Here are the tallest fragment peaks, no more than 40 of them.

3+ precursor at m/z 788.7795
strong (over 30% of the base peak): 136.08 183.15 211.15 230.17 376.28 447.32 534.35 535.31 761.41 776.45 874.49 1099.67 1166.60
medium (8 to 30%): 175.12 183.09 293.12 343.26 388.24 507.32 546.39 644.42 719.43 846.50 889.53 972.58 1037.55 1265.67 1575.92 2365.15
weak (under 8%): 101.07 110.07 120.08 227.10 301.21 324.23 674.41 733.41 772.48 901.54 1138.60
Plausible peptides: {"[+229.1629]-ASFPEIYEVPLLGGQSAK[+229.1629]": "99%"}
Modifications: a TMT 6/10/11-plex tag on the N-terminus and a TMT 6/10/11-plex tag on K18
Calculated monoisotopic mass: 2363.3142 Da
Precursor mass error: +1.0 ppm
Bonds covered: 14 of 17
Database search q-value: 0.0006
Protein: Cytochrome c (H16_A1120, Q0KCL0)
Location: 47-64
Order not fixed by the main ion series: P4-E5, P10-L11, G14-Q15
Assignments:
101.07 → Q immonium
120.08 → F immonium
136.08 → Y immonium
183.15 → internal PL-CO
211.15 → internal PL
227.10 → internal PE
230.17 → tag ion
293.12 → internal YE
301.21 → b1
324.23 → internal PLL
376.28 → y1
388.24 → b2
447.32 → y2
507.32 → a3
534.35 → y3
535.31 → b3
719.43 → y5
733.41 → a5
761.41 → b5
776.45 → y6
846.50 → a6
874.49 → b6
889.53 → y7
1037.55 → b7
1099.67 → y9
1138.60 → a8
1166.60 → b8
1265.67 → b9

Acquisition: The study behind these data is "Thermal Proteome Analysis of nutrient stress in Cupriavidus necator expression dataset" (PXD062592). Species: Cupriavidus necator H16. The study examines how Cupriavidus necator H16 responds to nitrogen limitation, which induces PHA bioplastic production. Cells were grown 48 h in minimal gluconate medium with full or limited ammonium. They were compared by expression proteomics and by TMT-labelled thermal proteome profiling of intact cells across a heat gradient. Sample details: strain: H16; material: cells. The protease used was trypsin. The instrument was Q Exactive. The peak lists were processed by MaxQuant, which moves fragments of known charge to their 1+ m/z.